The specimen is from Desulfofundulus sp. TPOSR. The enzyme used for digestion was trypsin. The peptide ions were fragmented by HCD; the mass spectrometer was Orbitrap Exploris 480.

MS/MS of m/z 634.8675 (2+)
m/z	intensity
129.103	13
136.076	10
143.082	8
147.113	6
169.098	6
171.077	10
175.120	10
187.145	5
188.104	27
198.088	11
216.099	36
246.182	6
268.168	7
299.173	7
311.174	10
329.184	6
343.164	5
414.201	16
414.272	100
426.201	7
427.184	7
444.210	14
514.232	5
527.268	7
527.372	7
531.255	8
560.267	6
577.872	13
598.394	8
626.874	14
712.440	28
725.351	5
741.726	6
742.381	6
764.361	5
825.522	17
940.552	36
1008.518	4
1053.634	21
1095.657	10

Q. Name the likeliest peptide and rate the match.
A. NTLDINAIPAVK (confidence 99%)

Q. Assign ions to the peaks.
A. 129.103: y1-H2O, 147.113: y1, 169.098: int(PA), 188.104: a2, 198.088: b2-H2O, 216.099: b2, 246.182: y2, 268.168: int(PAV), 299.173: int(INA), 311.174: b3-H2O, 329.184: b3, 343.164: int(DIN), 414.201: int(DINA), 414.272: y4, 426.201: b4-H2O, 427.184: b4-NH3, 444.210: b4, 598.394: y6, 712.440: y7, 725.351: b7-NH3, 742.381: b7, 825.522: y8, 940.552: y9, 1053.634: y10

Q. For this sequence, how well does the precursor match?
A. The m/z should be 634.8641 in theory, so the error is +5.4 ppm.

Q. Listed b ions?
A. b2, b3, b4 and b7.

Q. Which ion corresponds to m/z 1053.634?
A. For m/z 1053.634, the assignment is y10: the last 10 residues (LDINAIPAVK), charge 1+.

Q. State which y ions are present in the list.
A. y1, y2, y4, y6, y7, y8, y9 and y10.